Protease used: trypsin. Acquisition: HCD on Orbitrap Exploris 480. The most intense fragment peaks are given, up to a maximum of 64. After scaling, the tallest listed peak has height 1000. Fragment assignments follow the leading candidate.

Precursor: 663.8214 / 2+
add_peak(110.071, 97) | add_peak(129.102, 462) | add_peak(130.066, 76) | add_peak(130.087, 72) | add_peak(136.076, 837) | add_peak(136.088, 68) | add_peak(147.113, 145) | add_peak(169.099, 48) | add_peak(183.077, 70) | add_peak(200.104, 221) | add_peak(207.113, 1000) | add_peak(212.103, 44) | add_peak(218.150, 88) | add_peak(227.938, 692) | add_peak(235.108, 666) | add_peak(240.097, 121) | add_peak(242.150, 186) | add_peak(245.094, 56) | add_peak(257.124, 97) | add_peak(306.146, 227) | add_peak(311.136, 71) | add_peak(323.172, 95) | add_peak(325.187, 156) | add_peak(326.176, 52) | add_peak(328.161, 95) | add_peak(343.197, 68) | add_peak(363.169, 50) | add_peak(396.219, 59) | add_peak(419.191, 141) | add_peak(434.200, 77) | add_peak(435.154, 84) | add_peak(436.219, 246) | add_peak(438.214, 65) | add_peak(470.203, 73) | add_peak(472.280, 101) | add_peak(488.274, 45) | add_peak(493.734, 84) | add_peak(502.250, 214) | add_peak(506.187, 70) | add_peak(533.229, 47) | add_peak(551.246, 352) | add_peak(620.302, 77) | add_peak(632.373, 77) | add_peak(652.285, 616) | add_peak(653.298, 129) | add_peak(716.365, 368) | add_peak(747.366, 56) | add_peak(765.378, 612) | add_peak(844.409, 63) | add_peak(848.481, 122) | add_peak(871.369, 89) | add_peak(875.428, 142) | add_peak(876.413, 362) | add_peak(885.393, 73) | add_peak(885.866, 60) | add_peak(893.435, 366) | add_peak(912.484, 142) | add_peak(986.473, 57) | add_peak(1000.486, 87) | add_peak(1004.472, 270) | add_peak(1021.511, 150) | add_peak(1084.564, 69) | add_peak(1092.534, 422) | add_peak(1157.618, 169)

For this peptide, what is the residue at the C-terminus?
Lysine [K].

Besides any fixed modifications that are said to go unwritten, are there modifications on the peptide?
Yes, the peptide bears dioxidation on W9.

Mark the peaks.
129.102  y1-18
130.087  y1-17
136.076  Y immonium
147.113  y1
200.104  AQ internal
207.113  a2
218.150  y2
235.108  b2
242.150  QL internal
257.124  QQ internal
306.146  b3
325.187  QLT-18 internal
328.161  AQQ internal
343.197  QLT internal
363.169  YAQ internal
419.191  y3-17
434.200  b4
435.154  TDW(+31.99) internal
436.219  y3
438.214  y7-18^2
502.250  y8-18^2
506.187  TDW(+31.99)A internal
551.246  y4
747.366  y6-18
765.378  y6
875.428  y7-18
876.413  y7-17
893.435  y7
1004.472  y8-17
1092.534  y9

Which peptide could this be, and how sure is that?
{"AYAQQLTDW(+31.99)AK": "90%"}

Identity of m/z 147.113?
The annotation at m/z 147.113 is y1, which stands for the last residue (K), charge 1+.

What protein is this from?
Protein kinase C and casein kinase substrate in neurons protein 1 (Pacsin1, Q61644, Mus musculus), residues 52 to 62; it is shared, with other genes numbering 2.

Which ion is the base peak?
m/z 207.113, ion a2, the first 2 residues (AY), charge 1+, minus CO.